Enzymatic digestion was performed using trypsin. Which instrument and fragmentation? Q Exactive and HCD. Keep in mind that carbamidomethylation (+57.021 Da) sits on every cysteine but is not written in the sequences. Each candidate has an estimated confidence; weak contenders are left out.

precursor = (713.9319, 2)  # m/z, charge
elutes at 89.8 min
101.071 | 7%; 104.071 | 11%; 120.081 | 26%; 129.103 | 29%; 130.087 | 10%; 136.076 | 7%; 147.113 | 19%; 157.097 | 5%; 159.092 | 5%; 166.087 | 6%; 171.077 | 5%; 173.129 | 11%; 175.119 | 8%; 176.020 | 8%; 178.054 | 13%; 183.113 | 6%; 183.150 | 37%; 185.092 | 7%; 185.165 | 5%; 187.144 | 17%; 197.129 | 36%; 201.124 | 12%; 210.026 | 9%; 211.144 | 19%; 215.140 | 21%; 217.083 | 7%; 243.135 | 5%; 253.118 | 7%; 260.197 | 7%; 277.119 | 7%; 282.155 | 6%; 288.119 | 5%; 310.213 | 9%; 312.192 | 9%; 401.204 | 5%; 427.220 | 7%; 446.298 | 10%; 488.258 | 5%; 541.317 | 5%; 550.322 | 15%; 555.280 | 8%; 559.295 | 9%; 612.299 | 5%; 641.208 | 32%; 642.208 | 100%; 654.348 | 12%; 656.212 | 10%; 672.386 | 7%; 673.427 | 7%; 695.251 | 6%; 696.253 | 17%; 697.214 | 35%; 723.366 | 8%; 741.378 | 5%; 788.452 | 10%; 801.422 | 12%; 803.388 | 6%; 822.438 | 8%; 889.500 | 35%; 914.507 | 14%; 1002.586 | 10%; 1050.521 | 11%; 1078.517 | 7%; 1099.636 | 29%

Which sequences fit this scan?
LTLPLTDQVSVIK (prob. 0.99)

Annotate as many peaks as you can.
147.11 -> y1 +K, 260.20 -> y2 +I, 446.30 -> y4 +SV, 673.43 -> y6 +QV, 788.45 -> y7 +D, 889.50 -> y8 +T, 1002.59 -> y9 +L, 1099.64 -> y10 +P, 550.32 -> y10²⁺, 215.14 -> b2 +LT, 129.10 -> y1-H2O, 130.09 -> y1-NH3, 541.32 -> y10-H2O²⁺, 197.13 -> b2-H2O, 310.21 -> b3-H2O, 187.14 -> a2, 312.19 -> int TLP, 427.22 -> int PLTD, 555.28 -> int PLTDQ, 654.35 -> int PLTDQV, 101.07 -> immonium Q

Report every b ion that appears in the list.
b2.

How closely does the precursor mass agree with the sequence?
We calculate m/z 713.9294, so the error is +3.5 ppm.

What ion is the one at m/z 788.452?
m/z: 788.452 | Ion: y7 | Description: the last 7 residues (DQVSVIK), charge 1+